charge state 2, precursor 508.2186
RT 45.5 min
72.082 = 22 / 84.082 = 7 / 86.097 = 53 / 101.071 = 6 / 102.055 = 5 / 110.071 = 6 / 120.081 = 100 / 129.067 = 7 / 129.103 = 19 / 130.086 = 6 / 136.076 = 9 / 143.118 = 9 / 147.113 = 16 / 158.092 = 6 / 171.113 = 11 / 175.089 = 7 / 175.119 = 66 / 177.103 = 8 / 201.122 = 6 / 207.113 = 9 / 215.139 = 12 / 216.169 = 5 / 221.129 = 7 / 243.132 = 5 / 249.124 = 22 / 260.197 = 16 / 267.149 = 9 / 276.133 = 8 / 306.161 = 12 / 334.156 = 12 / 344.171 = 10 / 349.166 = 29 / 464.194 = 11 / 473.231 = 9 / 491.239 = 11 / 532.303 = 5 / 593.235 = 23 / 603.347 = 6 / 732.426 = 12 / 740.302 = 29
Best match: AGFFEDC(pam)R [90%]
Modified residues: propionamide on C7 | Monoisotopic mass: 1014.4229 Da | Precursor error: -0.3 ppm | Explained intensity: 46% | Backbone bonds with an ion: 6 of 7 | Protein: peptidylprolyl isomerase (Esi_0074_0004, D8LSI0) | Taxon: Ectocarpus siliculosus | Precursor neutral mass: 1014.423 Da
Peaks accounted for: a2 at 101.071, imm(E) at 102.055, imm(F) at 120.081, b2 at 129.067, y1-NH3 at 158.092, y1 at 175.119, b3 at 276.133, y2 at 349.166, y3 at 464.194, y4 at 593.235, y5 at 740.302

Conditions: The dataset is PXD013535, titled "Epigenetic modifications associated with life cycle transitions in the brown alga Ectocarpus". The specimen is from Ectocarpus siliculosus. Sample conditions: strain: Ec32; material: histones from isolated nuclei; extract: acid-extracted histones, SDS-PAGE gel band, protease digest. Enzymatic digestion was performed using trypsin. The instrument in this experiment was Q Exactive HF-X; ions were fragmented by HCD.